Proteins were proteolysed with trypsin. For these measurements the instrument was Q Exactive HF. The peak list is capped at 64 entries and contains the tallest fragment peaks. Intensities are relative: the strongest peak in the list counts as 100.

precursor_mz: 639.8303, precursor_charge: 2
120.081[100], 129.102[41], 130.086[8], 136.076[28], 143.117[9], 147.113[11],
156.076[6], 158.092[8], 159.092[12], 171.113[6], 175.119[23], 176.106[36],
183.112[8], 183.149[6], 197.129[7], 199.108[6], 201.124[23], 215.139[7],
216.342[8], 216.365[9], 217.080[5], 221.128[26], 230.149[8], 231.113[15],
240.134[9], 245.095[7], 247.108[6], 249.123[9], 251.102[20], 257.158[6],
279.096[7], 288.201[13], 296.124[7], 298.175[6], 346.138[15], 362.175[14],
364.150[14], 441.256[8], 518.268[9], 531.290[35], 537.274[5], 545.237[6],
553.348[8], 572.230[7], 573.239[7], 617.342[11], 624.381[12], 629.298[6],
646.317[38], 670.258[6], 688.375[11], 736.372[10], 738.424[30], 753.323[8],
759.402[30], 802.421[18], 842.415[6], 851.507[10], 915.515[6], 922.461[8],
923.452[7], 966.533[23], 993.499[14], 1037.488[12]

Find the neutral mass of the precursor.
From (m/z − 1.00728) × 2 we get 1277.646 Da.

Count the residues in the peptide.
11 residues long.

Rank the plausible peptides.
FTDINAVRPM(+15.99)V, probability 99%

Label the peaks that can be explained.
362.175 (y3), 518.268 (y4), 617.342 (y5), 688.375 (y6), 802.421 (y7), 915.515 (y8), 249.123 (b2), 364.150 (b3), 201.124 (y2-CH4SO), 247.108 (y2-H2O), 298.175 (y3-CH4SO), 553.348 (y5-CH4SO), 624.381 (y6-CH4SO), 738.424 (y7-CH4SO), 851.507 (y8-CH4SO), 966.533 (y9-CH4SO), 231.113 (b2-H2O), 346.138 (b3-H2O), 221.128 (a2), 441.256 (internal-NAVR), 120.081 (imm. F)